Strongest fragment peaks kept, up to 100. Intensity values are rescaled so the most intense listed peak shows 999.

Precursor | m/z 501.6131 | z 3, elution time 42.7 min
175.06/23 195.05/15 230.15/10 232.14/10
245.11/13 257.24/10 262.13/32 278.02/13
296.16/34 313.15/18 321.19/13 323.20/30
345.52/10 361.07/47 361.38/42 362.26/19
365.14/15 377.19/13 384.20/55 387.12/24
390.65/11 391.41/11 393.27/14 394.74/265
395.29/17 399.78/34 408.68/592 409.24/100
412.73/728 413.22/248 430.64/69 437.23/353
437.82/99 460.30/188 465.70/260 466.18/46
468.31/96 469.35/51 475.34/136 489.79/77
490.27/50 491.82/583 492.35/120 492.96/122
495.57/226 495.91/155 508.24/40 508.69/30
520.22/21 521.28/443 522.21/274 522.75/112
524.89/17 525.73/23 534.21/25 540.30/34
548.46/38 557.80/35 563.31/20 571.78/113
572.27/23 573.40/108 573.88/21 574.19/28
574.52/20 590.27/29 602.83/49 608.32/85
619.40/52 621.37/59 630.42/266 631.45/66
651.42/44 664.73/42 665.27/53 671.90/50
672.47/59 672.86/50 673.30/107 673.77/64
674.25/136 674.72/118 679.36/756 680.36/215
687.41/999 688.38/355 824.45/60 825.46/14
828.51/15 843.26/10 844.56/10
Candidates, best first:
* [+304.2071]-TDSAHGGLVVSR (0.99)
PTMs: a TMTpro tag on the N-terminus; Elemental formula: C57[13C]7H108N18[15N]2O21; Theoretical neutral mass: 1501.8173 Da; Error: +0.1 ppm; Cleavages seen: 10 of 11; Protein: GCN5-related N-acetyltransferase (KY5_7327, A0A291QLM1); Position in protein: 2-13; Observed mass: 1501.817 Da; Residues the ladder does not order: T1-D2
Fragment annotation: 175.06 = y1; 262.13 = y2; 408.68 = b5++; 412.73 = y8++; 437.23 = b6++; 460.30 = y4; 465.70 = b7++; 491.82 = y10++; 495.57 = precursor-H2O+++; 521.28 = b2; 522.75 = b8++; 571.78 = b9++; 573.40 = y5; 590.27 = b3-H2O; 608.32 = b3; 621.37 = b10++; 630.42 = y6; 631.45 = y6 13C; 679.36 = b4; 680.36 = b4 13C; 687.41 = y7; 688.38 = y7 13C; 824.45 = y8; 825.46 = y8 13C

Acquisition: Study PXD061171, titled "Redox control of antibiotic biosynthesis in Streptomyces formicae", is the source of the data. Sample species: Streptomyces formicae. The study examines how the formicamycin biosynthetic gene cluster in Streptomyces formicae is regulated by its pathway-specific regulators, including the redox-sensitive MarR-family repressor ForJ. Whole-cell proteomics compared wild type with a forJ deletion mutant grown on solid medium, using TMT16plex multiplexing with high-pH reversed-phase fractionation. Sample conditions: material: whole-cell biomass; medium: SFM agar; time: 5 days growth. The peptides result from digestion with trypsin. For these measurements the instrument was Orbitrap Eclipse and fragmentation was done by CID. The fragment scans are low resolution (about ±0.5 m/z).